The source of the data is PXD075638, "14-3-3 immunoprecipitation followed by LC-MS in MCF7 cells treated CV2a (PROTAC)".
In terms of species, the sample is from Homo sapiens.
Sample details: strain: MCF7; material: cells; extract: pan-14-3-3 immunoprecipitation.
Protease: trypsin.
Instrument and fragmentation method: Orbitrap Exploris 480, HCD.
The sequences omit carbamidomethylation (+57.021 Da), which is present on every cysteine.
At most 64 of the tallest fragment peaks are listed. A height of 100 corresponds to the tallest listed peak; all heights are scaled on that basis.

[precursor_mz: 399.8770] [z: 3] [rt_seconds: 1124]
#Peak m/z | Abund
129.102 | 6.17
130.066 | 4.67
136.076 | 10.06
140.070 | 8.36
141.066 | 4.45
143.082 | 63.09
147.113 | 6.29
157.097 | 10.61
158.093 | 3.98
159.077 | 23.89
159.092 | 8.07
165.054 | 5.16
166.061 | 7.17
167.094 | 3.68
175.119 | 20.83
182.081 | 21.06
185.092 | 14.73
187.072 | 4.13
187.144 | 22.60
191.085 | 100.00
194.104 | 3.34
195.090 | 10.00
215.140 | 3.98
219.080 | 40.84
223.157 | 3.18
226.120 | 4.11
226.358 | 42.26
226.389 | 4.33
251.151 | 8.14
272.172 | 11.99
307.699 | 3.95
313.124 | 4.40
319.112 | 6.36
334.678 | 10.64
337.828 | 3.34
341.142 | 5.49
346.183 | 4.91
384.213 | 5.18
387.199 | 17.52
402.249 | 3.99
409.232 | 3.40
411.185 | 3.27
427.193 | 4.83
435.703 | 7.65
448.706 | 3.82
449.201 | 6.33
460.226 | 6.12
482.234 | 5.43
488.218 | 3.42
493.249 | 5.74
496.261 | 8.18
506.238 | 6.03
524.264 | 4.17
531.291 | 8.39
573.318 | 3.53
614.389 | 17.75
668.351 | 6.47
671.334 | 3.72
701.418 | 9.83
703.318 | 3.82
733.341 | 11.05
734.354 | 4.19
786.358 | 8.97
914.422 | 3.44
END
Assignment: TIIHCLNGGGR
Estimated probability: 90%
Other candidates: nothing close
Calculated monoisotopic mass: 1196.6084 Da
Intensity explained: 12%
From protein: Receptor-type tyrosine-protein phosphatase kappa (PTPRK, Q15262)
Neutral mass: 1196.609 Da
Order not shown by the fragments: T1-I2, C5-L6
Fragment assignments: 175.119: y1; 346.183: y4; 460.226: y5; 733.341: y7; 435.703: y8++; 215.140: b2; 158.093: y1-NH3; 427.193: y8-NH3++; 187.144: a2